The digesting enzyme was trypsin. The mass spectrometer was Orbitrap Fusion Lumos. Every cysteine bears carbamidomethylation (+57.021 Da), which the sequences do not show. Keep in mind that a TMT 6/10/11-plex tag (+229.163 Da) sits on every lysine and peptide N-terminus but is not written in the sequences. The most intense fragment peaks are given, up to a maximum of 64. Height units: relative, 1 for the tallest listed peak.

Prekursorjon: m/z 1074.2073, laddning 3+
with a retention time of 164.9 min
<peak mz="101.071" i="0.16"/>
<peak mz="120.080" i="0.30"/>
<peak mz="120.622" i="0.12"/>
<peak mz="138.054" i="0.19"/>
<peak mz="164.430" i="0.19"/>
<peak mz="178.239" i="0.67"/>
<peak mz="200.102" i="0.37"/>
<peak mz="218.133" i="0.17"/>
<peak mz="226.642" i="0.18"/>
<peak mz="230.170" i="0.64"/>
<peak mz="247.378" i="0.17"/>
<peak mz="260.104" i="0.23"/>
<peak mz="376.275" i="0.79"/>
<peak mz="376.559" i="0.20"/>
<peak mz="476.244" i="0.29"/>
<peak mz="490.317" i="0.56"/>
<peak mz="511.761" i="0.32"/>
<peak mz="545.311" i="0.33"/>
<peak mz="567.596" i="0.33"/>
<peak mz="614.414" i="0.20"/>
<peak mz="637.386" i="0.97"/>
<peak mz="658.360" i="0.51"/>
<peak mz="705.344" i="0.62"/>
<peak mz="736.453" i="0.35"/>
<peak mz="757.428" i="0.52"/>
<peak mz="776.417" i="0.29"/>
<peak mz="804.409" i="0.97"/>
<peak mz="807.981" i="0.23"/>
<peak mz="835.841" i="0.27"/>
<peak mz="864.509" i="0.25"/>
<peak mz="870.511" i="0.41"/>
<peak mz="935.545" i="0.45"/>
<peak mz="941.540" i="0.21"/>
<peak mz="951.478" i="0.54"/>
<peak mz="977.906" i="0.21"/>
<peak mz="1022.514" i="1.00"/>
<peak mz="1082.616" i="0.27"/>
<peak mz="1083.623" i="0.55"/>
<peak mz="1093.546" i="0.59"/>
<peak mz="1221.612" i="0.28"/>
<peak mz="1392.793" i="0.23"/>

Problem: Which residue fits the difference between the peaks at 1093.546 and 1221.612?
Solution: The peaks are 128.066 apart, matching glutamine (Q) with residue mass 128.059.

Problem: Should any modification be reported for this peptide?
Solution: None.

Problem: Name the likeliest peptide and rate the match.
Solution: TDVCVFAAQEDLETMQAFAQVFNK
Match confidence: 99%
Other possibilities: none found

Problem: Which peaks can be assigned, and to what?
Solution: y1+ (376.28) | y2+ (490.32) | y3+ (637.39) | y4+ (736.45) | y5+ (864.51) | y6+ (935.55) | y7+ (1082.62) | b3+ (545.31) | b4+ (705.34) | b5+ (804.41) | b6+ (951.48) | b7+ (1022.51) | b8+ (1093.55) | b9+ (1221.61) | a5+ (776.42) | int(AQ) (200.10) | int(VC) (260.10) | immonium Q (101.07) | immonium F (120.08) | whole tag (230.17)

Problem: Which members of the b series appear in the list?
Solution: b3, b4, b5, b6, b7, b8 and b9.

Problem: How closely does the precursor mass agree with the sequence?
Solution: A theoretical m/z of 1074.2068 puts the error at +0.5 ppm.

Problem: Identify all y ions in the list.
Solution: y1, y2, y3, y4, y5, y6 and y7.